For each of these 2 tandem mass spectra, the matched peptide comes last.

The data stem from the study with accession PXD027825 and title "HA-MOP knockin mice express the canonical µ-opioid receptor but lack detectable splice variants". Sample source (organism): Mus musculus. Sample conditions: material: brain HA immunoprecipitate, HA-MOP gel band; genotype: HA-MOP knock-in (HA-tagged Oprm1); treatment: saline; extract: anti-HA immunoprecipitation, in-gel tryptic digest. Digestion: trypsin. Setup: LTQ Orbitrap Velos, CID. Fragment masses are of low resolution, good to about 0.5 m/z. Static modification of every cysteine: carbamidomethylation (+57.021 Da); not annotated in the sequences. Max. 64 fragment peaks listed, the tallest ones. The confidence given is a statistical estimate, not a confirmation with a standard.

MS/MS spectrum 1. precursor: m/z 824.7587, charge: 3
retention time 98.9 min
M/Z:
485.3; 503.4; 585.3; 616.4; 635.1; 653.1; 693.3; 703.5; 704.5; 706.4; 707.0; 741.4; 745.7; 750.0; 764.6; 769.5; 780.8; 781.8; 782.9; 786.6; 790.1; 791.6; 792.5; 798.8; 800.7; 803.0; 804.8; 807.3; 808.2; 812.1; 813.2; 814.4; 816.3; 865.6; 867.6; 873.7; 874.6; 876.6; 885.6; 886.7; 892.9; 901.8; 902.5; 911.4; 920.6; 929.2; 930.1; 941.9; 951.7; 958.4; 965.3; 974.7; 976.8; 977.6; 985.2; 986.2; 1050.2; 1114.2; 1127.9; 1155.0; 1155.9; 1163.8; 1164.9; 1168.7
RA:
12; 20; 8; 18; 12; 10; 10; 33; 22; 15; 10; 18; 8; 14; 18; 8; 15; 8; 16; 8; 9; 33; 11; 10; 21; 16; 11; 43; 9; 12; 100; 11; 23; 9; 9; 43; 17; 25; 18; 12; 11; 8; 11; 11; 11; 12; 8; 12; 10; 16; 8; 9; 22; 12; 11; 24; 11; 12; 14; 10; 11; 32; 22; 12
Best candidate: TVEEVLGHFGVNESTGLSLEQVK (99%)
Error: -0.0 ppm
Explained intensity: 37%
Precursor neutral mass: 2471.254 Da
Annotation: 503.4 (y4) | 585.3 (b11²⁺) | 616.4 (y5) | 653.1 (y12²⁺) | 703.5 (y6) | 706.4 (b13²⁺) | 750.0 (b14²⁺) | 791.6 (y22³⁺ or b15-H2O²⁺) | 800.7 (b15²⁺) | 804.8 (y15²⁺) | 865.6 (b8) | 873.7 (y8) | 874.6 (y8 isotope) | 885.6 (b17²⁺) | 901.8 (y17²⁺) | 929.2 (b18²⁺) | 958.4 (y18²⁺) | 974.7 (y9) | 1050.2 (b20²⁺) | 1114.2 (b21²⁺) | 1163.8 (b22²⁺) | 1168.7 (b11)

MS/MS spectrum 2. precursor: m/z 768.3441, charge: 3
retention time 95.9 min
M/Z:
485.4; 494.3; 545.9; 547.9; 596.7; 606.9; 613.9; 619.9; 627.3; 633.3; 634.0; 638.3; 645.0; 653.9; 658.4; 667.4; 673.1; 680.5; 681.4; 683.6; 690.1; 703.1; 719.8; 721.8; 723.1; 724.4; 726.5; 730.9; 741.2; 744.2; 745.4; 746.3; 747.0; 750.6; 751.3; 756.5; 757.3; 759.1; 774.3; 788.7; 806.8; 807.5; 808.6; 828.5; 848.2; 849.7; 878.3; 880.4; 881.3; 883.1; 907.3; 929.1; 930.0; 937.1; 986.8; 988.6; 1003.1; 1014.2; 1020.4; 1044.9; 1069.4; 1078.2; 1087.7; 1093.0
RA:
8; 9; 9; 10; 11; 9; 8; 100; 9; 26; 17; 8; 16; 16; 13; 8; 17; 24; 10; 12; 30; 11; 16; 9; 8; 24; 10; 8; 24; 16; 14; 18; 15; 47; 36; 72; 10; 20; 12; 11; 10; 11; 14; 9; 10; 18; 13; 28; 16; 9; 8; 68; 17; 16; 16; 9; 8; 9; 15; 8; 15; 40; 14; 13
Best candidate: ESDDPM[+15.9949]AYIHFTAEGEVTFK (90%)
Error: +0.2 ppm
Explained intensity: 32%
Precursor neutral mass: 2302.010 Da
Annotation: 494.3 (y4) | 619.9 (y16³⁺) | 633.3 (y11²⁺) | 680.5 (y6) | 681.4 (y6 isotope) | 690.1 (y12²⁺) | 744.2 (b7-H2O) | 880.4 (y8 or y15²⁺) | 907.3 (b8-H2O) | 929.1 (y16²⁺) | 986.8 (y17²⁺) | 1020.4 (b9-H2O) | 1087.7 (y19²⁺)